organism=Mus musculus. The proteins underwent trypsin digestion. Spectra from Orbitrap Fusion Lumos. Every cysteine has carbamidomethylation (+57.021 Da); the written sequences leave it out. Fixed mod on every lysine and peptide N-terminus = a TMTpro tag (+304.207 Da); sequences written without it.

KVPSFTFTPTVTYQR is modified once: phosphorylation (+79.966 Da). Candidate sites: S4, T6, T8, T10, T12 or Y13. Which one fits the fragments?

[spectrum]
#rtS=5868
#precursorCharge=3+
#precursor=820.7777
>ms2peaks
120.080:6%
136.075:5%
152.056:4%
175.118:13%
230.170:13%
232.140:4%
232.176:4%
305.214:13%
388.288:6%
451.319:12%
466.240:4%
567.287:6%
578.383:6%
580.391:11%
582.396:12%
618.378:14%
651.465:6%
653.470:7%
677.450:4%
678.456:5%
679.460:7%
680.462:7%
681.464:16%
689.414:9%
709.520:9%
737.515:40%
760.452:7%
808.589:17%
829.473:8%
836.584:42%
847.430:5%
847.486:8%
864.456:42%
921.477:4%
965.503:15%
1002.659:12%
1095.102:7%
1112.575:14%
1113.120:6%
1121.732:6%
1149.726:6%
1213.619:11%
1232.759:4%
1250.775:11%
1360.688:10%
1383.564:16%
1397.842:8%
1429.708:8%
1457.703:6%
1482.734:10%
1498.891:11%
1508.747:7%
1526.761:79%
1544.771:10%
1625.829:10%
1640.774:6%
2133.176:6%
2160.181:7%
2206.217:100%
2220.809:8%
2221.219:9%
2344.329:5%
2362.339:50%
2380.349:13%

Position of the modification: S4. Written out: KVPS[Phospho]FTFTPTVTYQR. Fits S4, not T6: y10 at 1213.619 and y11 at 1360.688. Agreement with y8 at 965.503, y9 at 1112.575 and y10 at 1213.619 is found for S4 but not for T8. The assignment to S4 agrees with y7 at 864.456, y8 at 965.503 and y9 at 1112.575, while the assignment to T10 does not.

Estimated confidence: 99%
Peak annotations: y13-H3PO4 = 1526.76; b2 = 836.58; y7 = 864.46; b1 = 737.52; a2 = 808.59; y8 = 965.50; y9 = 1112.58; y1 = 175.12; whole tag = 305.21; b4-H3PO4 = 1002.66; y10 = 1213.62; b6-H3PO4 = 1250.78; b8-H3PO4 = 1498.89; y14-H3PO4 = 1625.83; y11 = 1360.69; a1 = 709.52; y12-H3PO4 = 1429.71; b7-H3PO4 = 1397.84; imm(F) = 120.08; b5-H3PO4 = 1149.73; y4 = 567.29; y7-NH3 = 847.43; imm(Y) = 136.08; y3 = 466.24